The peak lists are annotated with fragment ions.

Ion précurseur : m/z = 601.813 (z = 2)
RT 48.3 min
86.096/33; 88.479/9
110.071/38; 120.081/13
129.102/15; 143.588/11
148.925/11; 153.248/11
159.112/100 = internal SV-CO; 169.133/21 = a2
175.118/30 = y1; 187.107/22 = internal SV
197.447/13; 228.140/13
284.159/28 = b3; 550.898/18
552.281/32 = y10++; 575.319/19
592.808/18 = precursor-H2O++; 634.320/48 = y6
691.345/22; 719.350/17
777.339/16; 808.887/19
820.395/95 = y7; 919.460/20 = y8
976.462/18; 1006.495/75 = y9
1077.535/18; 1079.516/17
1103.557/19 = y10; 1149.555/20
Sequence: VPSVWSAETAR
Reliability: confident, 99%
Modified residues: none | Monoisotopic mass: 1201.6091 Da | Share of listed intensity explained: 59% | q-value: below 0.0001 | Organism: Toxoplasma gondii | Neutral mass: 1201.611 Da

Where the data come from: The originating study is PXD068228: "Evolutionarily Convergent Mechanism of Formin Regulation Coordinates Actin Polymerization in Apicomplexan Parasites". The sample was taken from Toxoplasma gondii ME49. Sample conditions: strain: ME49; extract: in-gel tryptic digest. Digestion enzyme: trypsin. Spectra were acquired on Orbitrap Eclipse.